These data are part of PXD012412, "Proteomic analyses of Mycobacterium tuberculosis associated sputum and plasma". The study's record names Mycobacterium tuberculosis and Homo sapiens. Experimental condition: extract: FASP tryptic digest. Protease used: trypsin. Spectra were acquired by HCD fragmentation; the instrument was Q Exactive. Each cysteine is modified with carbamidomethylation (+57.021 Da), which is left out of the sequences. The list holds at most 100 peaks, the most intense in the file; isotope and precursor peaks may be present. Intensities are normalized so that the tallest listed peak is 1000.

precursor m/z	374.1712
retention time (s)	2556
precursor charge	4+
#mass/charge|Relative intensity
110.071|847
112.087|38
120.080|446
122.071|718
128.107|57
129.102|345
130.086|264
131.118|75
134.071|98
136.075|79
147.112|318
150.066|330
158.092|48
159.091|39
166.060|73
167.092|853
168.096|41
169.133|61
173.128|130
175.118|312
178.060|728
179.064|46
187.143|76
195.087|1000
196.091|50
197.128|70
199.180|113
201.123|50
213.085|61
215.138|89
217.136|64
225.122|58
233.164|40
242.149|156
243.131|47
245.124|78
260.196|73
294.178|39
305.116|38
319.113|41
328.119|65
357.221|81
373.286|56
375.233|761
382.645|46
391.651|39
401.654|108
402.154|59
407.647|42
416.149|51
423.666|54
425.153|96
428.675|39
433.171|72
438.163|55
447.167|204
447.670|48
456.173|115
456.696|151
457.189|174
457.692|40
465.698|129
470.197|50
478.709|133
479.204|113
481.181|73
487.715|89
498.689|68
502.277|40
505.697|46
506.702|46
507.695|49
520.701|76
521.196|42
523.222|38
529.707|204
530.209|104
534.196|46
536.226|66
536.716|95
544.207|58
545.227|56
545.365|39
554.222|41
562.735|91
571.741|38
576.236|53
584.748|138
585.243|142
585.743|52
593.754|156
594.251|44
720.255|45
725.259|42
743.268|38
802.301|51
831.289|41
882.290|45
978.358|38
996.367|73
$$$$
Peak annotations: y1 +K (147.112), y2 +F (294.178), y8^2 (487.715), y9^2 +D (545.227), y10^2 +P (593.754), y1-H2O (129.102), y1-NH3 (130.086), y6-NH3 (743.268), y7-NH3^2 (428.675), y8-H2O^2 (478.709), y8-NH3^2 (479.204), y9-H2O^2 (536.226), y9-NH3^2 (536.716), y10-H2O^2 (584.748), y10-NH3^2 (585.243), imm. H (110.071), imm. F (120.080), y10-NH3^2 M+1 (585.743), y10^2 M+1 (594.251)
Call: LGHPDTLNQGEFK, carrying a calcium ion in place of two protons (+37.947 Da) at an undetermined site (90%)
Species: Homo sapiens | Observed mass: 1492.656 Da